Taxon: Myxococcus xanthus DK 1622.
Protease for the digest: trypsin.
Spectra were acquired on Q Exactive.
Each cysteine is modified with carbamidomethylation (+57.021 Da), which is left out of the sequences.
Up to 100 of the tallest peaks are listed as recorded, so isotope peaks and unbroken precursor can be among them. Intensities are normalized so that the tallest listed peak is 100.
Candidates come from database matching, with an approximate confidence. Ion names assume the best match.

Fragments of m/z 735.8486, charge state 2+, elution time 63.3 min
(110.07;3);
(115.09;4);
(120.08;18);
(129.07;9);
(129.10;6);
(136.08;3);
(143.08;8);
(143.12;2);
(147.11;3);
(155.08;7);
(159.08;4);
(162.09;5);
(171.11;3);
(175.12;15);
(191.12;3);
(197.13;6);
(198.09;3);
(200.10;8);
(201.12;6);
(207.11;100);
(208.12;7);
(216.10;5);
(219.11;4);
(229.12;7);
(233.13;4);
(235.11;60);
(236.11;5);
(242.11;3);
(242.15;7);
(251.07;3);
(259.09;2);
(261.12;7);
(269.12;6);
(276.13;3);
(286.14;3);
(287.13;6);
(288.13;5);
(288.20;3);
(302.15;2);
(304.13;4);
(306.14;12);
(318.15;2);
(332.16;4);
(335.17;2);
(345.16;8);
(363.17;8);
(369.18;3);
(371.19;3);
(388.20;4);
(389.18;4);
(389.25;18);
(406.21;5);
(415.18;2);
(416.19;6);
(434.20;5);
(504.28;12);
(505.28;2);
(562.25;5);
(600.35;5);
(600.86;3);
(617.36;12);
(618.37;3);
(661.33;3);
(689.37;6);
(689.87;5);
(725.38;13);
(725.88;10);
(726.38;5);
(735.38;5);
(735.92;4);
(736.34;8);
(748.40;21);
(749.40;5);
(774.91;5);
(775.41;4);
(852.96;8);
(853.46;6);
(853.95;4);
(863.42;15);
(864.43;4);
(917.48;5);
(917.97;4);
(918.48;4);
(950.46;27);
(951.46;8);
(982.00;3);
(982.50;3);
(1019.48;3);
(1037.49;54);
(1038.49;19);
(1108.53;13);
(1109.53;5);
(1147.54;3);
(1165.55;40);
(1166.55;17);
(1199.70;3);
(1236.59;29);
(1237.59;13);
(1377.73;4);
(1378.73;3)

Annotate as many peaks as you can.
imm. F at 120.08; int. AG at 129.07; int. AS at 159.08; y1 at 175.12; int. FA-CO at 191.12; int. GAS-H2O at 198.09; int. AGA at 200.10; int. LD-CO at 201.12; a2 at 207.11; a2 13C at 208.12; int. GAS at 216.10; int. FA at 219.11; int. LD at 229.12; b2 at 235.11; b2 13C at 236.11; int. FAG at 276.13; int. AGAS at 287.13; y2 at 288.20; b3 at 306.14; a4 at 335.17; b4-H2O at 345.16; b4 at 363.17; y3 at 389.25; a5 at 406.21; b5-H2O at 416.19; b5 at 434.20; y4 at 504.28; y4 13C at 505.28; y5 at 617.36; y5 13C at 618.37; y6 at 748.40; y6 13C at 749.40; y7 at 863.42; y7 13C at 864.43; y8 at 950.46; y8 13C at 951.46; y9-H2O at 1019.48; y9 at 1037.49; y9 13C at 1038.49; y10 at 1108.53; y10 13C at 1109.53; y11-H2O at 1147.54; y11 at 1165.55; y11 13C at 1166.55; y12 at 1236.59; y12 13C at 1237.59

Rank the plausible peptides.
SFAGASSDMLDTIR
Estimated probability: 99%

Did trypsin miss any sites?
No missed sites.